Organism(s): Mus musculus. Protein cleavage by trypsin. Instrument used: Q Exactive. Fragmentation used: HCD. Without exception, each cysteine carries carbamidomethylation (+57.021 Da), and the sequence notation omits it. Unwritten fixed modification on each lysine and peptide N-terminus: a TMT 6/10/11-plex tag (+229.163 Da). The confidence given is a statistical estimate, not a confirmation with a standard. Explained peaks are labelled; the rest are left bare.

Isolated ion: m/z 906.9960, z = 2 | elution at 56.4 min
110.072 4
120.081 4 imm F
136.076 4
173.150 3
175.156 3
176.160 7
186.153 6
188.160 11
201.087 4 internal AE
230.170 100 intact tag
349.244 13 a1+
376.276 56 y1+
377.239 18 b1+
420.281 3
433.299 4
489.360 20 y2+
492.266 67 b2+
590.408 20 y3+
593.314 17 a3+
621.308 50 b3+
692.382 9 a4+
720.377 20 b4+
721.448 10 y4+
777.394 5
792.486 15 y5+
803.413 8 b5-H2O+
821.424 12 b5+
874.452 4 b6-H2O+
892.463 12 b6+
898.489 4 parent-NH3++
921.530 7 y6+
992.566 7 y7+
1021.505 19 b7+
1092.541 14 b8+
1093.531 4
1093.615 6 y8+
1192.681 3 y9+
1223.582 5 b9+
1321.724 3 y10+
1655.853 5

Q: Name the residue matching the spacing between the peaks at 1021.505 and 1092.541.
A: Subtraction gives 71.036, which matches the residue mass of alanine (A) (71.037).

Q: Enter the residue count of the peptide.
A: Residues: 12.

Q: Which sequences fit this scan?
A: FDEVTAEAMTLK
Assignment confidence: 99%

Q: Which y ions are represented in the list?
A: y1, y2, y3, y4, y5, y6, y7, y8, y9 and y10.